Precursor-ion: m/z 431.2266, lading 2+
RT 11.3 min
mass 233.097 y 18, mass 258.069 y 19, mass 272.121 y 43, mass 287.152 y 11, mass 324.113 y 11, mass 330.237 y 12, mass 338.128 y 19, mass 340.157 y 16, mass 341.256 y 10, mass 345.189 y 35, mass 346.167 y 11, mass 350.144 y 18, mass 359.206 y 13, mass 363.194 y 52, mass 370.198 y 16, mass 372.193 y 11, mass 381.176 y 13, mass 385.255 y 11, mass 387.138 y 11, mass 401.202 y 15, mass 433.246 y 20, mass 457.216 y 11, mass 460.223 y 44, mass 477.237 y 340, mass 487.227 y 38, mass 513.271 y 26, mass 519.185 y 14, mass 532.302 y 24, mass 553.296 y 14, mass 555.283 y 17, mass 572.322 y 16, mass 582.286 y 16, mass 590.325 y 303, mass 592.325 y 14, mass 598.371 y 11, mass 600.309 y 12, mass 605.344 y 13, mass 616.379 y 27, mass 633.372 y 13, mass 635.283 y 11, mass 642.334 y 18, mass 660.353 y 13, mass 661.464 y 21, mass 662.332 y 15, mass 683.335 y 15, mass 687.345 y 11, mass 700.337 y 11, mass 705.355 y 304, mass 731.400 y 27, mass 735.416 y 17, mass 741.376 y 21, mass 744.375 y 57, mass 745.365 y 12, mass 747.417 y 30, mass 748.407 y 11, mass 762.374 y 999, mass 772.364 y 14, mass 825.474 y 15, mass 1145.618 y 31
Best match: VGDLNSTR
How sure: almost certain, 99%
Elemental formula: C34H60N12O14
Share of listed intensity explained: 74%
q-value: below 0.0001
Measured neutral mass: 860.439 Da
Residues the ladder does not order: S6-R8
Annotation:
272.121 → b3+
287.152 → y5-NH3++
345.189 → y3-H2O+
346.167 → y3-NH3+
363.194 → y3+
460.223 → y4-NH3+
477.237 → y4+
572.322 → y5-H2O+
590.325 → y5+
687.345 → y6-H2O+
705.355 → y6+
744.375 → y7-H2O+
762.374 → y7+

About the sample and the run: Organism of origin: Flavobacterium johnsoniae. For digestion, trypsin was used. The experiment used timsTOF Pro as its mass spectrometer.